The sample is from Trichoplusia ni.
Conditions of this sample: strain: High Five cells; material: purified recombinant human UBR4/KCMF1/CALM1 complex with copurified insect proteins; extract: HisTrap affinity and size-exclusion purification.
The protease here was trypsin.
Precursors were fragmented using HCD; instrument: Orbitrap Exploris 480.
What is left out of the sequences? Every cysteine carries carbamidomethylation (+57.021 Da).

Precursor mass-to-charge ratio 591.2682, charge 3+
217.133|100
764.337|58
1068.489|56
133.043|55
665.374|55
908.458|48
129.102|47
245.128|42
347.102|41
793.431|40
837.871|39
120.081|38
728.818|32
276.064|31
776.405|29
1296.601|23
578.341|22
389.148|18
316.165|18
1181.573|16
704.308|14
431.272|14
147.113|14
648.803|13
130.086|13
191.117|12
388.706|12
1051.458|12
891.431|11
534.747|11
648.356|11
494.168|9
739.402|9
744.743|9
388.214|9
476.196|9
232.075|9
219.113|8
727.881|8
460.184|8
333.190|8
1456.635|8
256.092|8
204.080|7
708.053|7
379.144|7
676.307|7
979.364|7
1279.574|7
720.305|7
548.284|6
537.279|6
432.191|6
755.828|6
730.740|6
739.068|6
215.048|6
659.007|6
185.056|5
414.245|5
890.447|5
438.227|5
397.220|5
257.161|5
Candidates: {"PFACDLCDQSFRQK": "99%"}
Mods: only the fixed ones | Theoretical neutral mass: 1770.7818 Da | Matched intensity: 91% | Bond coverage: 12 of 13 | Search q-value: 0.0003 | Protein's organism: Trichoplusia ni
Annotation: 120.081 -> imm(F), 129.102 -> y1-H2O, 130.086 -> y1-NH3, 133.043 -> imm(C(cam)), 147.113 -> y1, 191.117 -> int(FA-CO), 204.080 -> int(AC-CO), 217.133 -> a2, 219.113 -> int(FA), 232.075 -> int(AC), 245.128 -> b2, 257.161 -> y2-H2O, 276.064 -> int(CD), 316.165 -> b3, 333.190 -> y5²⁺, 347.102 -> int(ACD), 379.144 -> int(FAC), 388.214 -> y6-H2O²⁺, 388.706 -> y6-NH3²⁺, 389.148 -> int(CDL), 397.220 -> y6²⁺, 414.245 -> y3-NH3, 431.272 -> y3, 460.184 -> int(ACDL), 476.196 -> b4, 494.168 -> int(FACD), 534.747 -> y8²⁺, 578.341 -> y4, 648.803 -> y10²⁺, 665.374 -> y5, 676.307 -> a6, 704.308 -> b6, 720.305 -> y11-NH3²⁺, 728.818 -> y11²⁺, 755.828 -> y12-NH3²⁺, 764.337 -> y12²⁺, 776.405 -> y6-NH3, 793.431 -> y6, 837.871 -> y13²⁺, 890.447 -> y7-H2O, 891.431 -> y7-NH3, 908.458 -> y7, 979.364 -> b8, 1051.458 -> y8-NH3, 1068.489 -> y8, 1181.573 -> y9, 1279.574 -> y10-NH3, 1296.601 -> y10, 1456.635 -> y11